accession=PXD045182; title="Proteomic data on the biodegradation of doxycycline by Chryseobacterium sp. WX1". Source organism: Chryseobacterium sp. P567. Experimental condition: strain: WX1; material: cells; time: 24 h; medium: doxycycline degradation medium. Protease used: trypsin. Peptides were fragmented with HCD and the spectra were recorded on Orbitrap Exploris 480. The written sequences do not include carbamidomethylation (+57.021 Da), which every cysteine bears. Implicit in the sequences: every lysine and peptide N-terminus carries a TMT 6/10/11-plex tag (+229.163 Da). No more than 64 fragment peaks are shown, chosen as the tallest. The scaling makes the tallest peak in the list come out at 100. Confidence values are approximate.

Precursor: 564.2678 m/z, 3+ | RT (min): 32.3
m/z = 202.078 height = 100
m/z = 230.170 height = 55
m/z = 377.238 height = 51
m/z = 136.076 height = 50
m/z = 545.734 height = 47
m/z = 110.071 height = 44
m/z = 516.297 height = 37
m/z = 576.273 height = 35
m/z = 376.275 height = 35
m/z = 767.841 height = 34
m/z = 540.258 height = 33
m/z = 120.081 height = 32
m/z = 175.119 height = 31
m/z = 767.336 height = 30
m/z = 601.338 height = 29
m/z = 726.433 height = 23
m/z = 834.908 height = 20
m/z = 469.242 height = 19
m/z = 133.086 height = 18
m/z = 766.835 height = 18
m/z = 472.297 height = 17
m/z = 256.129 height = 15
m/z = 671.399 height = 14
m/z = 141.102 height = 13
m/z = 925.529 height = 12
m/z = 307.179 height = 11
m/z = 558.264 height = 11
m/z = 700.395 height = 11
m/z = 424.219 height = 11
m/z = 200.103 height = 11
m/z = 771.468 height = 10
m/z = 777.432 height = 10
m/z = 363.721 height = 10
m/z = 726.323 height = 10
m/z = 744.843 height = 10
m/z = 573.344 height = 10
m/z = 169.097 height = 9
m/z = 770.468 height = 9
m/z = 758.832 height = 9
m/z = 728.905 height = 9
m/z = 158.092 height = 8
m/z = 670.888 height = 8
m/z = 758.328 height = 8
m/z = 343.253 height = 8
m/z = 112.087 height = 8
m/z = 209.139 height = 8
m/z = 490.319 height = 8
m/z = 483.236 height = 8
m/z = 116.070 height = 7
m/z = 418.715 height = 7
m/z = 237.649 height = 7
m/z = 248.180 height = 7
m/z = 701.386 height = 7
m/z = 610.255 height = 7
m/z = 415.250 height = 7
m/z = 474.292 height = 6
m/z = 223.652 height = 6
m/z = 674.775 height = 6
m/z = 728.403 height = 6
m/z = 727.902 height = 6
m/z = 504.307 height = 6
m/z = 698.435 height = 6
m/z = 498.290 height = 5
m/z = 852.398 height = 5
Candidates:
  IEEVNEADMFSR plus a sodium ion in place of a proton (+21.982 Da), site not determined: fairly confident
Protein: Sugar kinase (EU348_16525, A0A411DQR2)
Position in protein: 281-292
Precursor neutral mass: 1689.782 Da
Annotation: 230.170 is whole tag | 545.734 is y9(2+) | 540.258 is y4 | 120.081 is immonium F | 175.119 is y1 | 601.338 is b3 | 472.297 is b2 | 558.264 is precursor-H2O(3+) | 726.323 is y6 | 573.344 is a3 | 158.092 is y1-NH3 | 343.253 is b1 | 112.087 is immonium R-NH3 | 610.255 is y10(2+) | 674.775 is y11(2+)